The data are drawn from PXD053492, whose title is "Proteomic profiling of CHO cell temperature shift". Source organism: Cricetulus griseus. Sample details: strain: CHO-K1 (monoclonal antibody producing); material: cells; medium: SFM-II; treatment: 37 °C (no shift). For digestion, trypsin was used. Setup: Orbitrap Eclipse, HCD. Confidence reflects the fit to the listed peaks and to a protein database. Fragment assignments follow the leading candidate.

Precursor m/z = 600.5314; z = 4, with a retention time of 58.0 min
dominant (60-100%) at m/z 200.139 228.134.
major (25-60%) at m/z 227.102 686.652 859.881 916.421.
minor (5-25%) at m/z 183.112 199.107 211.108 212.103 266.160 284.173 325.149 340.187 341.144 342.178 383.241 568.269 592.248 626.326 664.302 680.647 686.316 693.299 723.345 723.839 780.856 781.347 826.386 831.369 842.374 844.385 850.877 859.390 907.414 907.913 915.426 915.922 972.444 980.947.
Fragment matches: y2 +HK (284.173), y3 +V (383.241), y5 +NE (626.326), y6 +W[Dioxidation] (844.385), y7 +Q (972.444), y11^2+ (723.345), y12^2+ +D (780.856), y13^2+ +T (831.369), y14^2+ +G (859.881), y15^2+ +L (916.421), y16^2+ +E (980.947), y17^3+ +P (686.652), b2 +NL (228.134), b3 +N (342.178), b5 +PE (568.269), y2-H2O (266.160), y6-H2O (826.386), y10-NH3^2+ (664.302), y14-H2O^2+ (850.877), y15-H2O^2+ (907.414), y15-NH3^2+ (907.913), b2-NH3 (211.108), b3-NH3 (325.149), a2 (200.139), int. PE-CO (199.107), int. NP (212.103), int. PE (227.102), int. PEL (340.187), int. NPE (341.144)
Peptide matches:
1. NLNPELGTDTDKEQW[Dioxidation]NEVHK - 90%
Modifications: dioxidation on W15
Molecular formula: C101H155N29O39
Calculated monoisotopic mass: 2398.1037 Da
Error: -3.0 ppm
Explained intensity: 82%
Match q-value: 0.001